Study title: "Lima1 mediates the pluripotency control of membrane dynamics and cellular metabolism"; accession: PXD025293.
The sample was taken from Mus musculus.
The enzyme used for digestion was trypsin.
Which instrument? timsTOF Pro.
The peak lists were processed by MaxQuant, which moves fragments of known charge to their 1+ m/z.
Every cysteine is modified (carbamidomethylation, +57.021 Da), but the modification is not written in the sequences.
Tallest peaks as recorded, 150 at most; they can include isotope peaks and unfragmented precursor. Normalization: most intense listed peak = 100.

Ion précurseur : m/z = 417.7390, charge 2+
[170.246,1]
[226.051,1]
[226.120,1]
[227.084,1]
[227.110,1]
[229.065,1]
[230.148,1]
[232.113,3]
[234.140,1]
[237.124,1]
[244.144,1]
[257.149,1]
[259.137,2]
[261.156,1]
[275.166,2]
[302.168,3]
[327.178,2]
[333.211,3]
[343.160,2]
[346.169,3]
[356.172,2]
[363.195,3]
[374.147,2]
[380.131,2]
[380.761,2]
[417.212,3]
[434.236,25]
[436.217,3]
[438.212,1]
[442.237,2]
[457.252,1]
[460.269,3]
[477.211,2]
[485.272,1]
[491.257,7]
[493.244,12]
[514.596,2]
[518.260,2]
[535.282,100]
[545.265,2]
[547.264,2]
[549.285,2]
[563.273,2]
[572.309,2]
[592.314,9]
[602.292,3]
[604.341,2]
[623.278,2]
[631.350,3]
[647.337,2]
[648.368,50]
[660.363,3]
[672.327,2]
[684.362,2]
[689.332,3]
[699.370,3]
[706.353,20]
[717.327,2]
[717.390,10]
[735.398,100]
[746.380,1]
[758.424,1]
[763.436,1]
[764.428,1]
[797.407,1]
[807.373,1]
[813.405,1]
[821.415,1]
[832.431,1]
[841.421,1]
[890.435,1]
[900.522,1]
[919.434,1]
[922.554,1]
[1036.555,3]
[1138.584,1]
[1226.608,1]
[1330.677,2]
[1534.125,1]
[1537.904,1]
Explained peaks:
259.137 → y2-NH3
302.168 → internal-SIT
346.169 → y3-NH3
363.195 → y3
434.236 → y4
518.260 → y5-NH3
535.282 → y5
648.368 → y6
717.390 → y7-H2O
735.398 → y7
Putative peptide: VSITASTR
Chance of being right: 99%
Precursor error: +3.3 ppm; Bond coverage: 5 of 7; Protein: Clustered mitochondria protein homolog (Cluh, Q5SW19); Position in protein: 249-256; Precursor neutral mass: 833.463 Da; Cleavage: one end was not made by the enzyme; Residues the ladder does not order: S6-R8